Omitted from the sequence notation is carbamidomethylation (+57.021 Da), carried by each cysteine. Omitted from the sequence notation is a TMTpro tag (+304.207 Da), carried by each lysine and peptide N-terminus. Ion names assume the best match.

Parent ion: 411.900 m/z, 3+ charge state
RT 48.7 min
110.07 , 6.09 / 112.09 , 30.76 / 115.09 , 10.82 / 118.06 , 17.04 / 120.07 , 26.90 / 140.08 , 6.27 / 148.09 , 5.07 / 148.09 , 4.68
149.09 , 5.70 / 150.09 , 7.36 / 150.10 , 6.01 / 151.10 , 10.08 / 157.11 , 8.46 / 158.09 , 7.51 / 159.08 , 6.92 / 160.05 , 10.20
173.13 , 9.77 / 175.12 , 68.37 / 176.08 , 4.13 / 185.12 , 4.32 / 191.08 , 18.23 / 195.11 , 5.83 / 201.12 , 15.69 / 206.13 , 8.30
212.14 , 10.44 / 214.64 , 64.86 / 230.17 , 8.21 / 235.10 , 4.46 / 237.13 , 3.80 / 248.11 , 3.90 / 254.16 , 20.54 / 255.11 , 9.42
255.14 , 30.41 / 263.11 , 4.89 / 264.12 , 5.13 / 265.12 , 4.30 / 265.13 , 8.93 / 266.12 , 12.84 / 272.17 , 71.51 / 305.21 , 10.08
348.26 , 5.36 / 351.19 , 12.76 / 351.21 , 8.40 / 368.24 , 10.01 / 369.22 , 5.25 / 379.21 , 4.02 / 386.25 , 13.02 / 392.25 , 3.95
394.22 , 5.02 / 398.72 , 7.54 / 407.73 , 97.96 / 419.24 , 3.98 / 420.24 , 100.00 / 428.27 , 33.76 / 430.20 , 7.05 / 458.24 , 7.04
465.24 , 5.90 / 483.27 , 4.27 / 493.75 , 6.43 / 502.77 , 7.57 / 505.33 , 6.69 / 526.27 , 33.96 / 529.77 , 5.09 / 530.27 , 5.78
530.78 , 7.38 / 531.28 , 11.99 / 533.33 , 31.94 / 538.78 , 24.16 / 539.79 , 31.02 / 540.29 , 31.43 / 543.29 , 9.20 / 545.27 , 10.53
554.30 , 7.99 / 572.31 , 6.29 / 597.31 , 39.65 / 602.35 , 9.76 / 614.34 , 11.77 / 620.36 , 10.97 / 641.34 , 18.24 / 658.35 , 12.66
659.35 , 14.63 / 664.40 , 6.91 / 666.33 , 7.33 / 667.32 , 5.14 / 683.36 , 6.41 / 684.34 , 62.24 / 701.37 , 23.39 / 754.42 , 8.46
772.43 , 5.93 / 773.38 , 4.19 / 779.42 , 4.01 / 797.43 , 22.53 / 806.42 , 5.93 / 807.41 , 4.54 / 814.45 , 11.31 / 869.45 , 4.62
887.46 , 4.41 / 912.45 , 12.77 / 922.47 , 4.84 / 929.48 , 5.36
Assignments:
175.12,y1 +R
272.17,y2 +P
428.27,y3 +R
214.64,y3^2
543.29,y4 +D
614.34,y5 +A
701.37,y6 +S
351.19,y6^2
814.45,y7 +L
407.73,y7^2
420.24,b1 +D
533.33,b2 +L
620.36,b3 +S
806.42,b5 +AD
157.11,y1-H2O
158.09,y1-NH3
254.16,y2-H2O
255.14,y2-NH3
206.13,y3-NH3^2
526.27,y4-NH3
597.31,y5-NH3
683.36,y6-H2O
684.34,y6-NH3
797.43,y7-NH3
398.72,y7-H2O^2
602.35,b3-H2O
392.25,a1
505.33,a2
159.08,SA internal
173.13,LS-CO internal
201.12,LS internal
430.20,SADR internal
112.09,imm(R-NH3)
305.21,cleaved tag
Match: DLSADRPR [firm]
Mods: only the fixed ones; Chemical formula: C45[13C]7H89N15[15N]2O17; Theoretical neutral mass: 1232.6798 Da; Intensity explained: 61%; Source protein: mRNA decay activator protein ZFP36L1 (ZFP36L1, Q07352); Protein positions: 190-197

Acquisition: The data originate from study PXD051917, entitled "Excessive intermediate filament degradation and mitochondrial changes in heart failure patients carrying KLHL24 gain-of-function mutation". The sample is from Homo sapiens. Peptides were produced with trypsin as the protease. Which instrument and fragmentation? Orbitrap Exploris 480 and HCD.